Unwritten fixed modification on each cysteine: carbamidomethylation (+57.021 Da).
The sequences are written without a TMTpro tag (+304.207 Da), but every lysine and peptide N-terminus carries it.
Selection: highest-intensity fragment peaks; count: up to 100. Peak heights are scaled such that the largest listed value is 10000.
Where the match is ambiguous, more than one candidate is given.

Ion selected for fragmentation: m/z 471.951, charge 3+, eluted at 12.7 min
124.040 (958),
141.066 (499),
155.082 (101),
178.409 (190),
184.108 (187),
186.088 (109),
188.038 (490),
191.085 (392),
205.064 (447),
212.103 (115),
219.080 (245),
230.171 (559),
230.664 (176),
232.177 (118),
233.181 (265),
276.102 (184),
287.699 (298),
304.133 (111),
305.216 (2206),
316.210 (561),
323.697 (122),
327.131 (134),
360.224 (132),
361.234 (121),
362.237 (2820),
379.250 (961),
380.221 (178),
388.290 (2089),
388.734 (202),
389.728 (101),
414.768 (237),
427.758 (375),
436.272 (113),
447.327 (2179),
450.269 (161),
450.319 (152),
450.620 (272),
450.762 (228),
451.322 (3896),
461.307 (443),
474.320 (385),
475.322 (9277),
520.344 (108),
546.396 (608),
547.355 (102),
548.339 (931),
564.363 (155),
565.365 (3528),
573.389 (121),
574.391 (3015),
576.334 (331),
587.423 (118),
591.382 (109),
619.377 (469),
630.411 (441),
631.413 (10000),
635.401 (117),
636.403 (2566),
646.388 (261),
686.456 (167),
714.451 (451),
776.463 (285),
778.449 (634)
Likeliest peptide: GVLGM(+15.99)ANK (prob. 99%)
Share of listed intensity explained: 59% | Organism: Homo sapiens | Precursor neutral mass: 1412.831 Da | Stretches of unproven order: none
Peaks accounted for:
451.322  y1
565.365  y2
636.403  y3
362.237  b1
461.307  b2
574.391  b3
631.413  b4
778.449  b5
547.355  y2-H2O
548.339  y2-NH3
619.377  y3-NH3
776.463  y5-CH4SO
714.451  b5-CH4SO
546.396  a3
450.620  prec-CH4SO^3
186.088  internal AN
191.085  internal M(+15.99)A-CO
205.064  internal GM(+15.99)
219.080  internal M(+15.99)A
276.102  internal GM(+15.99)A
305.216  whole tag

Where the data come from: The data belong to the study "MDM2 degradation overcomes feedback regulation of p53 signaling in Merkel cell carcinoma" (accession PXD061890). Origin (species): Homo sapiens. Protease for the digest: trypsin. Which instrument and fragmentation? Orbitrap Fusion Lumos and HCD.